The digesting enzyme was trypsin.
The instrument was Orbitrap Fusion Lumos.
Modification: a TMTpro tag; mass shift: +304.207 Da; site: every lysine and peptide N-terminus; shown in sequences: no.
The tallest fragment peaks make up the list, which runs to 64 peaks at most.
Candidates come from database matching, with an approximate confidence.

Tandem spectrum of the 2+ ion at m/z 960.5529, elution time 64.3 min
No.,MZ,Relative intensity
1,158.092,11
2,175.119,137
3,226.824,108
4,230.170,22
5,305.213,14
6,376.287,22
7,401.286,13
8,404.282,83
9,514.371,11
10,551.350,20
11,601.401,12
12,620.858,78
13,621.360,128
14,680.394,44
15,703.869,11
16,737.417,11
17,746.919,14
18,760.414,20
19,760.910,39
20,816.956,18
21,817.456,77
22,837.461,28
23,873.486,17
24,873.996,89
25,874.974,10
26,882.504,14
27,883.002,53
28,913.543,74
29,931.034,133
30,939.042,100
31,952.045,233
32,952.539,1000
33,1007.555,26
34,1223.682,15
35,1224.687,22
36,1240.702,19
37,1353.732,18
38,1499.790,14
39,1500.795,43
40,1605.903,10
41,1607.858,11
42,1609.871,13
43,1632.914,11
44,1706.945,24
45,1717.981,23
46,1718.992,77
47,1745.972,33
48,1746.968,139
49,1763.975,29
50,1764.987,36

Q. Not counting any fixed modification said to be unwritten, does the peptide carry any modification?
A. No, nothing to report.

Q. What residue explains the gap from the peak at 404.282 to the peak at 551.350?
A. The residue mass of phenylalanine (F) is 147.068, which matches the gap of 147.068.

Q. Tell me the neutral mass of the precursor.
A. Mass (neutral) 1919.091 Da, computed as (m/z − 1.00728) × 2.

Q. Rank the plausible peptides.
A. VFEGNRPTNSILLR
Probability correct: 0.99

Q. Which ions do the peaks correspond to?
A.
y1-NH3	158.092
y1	175.119
tag ion	305.213
a1	376.287
y3	401.286
b1	404.282
y4	514.371
b2	551.350
y5	601.401
y11++	620.858
b3	680.394
b10++	703.869
b4	737.417
b11++	760.414
b12++	816.956
b13++	873.486
y8	913.543
precursor-NH3++	952.045
b6	1007.555
y11-NH3	1223.682
y11	1240.702
y13-NH3	1499.790
b12	1632.914
a13	1717.981
b13	1745.972

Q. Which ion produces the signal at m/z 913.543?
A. m/z 913.543 is due to y8, that is, the last 8 residues (PTNSILLR), charge 1+.

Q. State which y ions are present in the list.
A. y1, y3, y4, y5, y8 and y11.

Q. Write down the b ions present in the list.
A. b1, b2, b3, b4, b6, b10, b11, b12 and b13.